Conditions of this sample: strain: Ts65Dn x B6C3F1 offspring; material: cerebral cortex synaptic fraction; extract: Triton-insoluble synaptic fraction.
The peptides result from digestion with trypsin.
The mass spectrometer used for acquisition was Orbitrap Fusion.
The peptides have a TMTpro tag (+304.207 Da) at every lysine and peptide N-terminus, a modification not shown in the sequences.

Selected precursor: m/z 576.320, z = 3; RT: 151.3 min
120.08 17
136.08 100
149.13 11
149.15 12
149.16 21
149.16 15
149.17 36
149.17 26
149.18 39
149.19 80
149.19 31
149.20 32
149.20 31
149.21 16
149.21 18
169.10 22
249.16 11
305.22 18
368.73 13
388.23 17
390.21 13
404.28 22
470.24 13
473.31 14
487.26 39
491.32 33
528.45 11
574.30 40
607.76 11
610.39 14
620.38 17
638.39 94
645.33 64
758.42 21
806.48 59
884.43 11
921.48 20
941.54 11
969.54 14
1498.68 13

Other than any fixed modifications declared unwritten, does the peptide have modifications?
No modifications to list.

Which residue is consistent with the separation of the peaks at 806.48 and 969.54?
Gap 163.06: tyrosine (Y), residue mass 163.06.

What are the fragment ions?
390.21: y4, 487.26: y5 +P, 574.30: y6 +S, 645.33: y7 +A, 758.42: y8 +L, 921.48: y9 +Y, 404.28: b1 +V, 491.32: b2 +S, 638.39: b3 +F, 806.48: b5 +PA, 969.54: b6 +Y, 470.24: y5-NH3, 473.31: b2-H2O, 620.38: b3-H2O, 610.39: a3, 941.54: a6, 169.10: PA internal, 120.08: imm(F), 136.08: imm(Y), 305.22: whole tag

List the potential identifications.
VSFPAYLASPAGSR
Reliability: very high, 99%

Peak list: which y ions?
y4, y5, y6, y7, y8 and y9.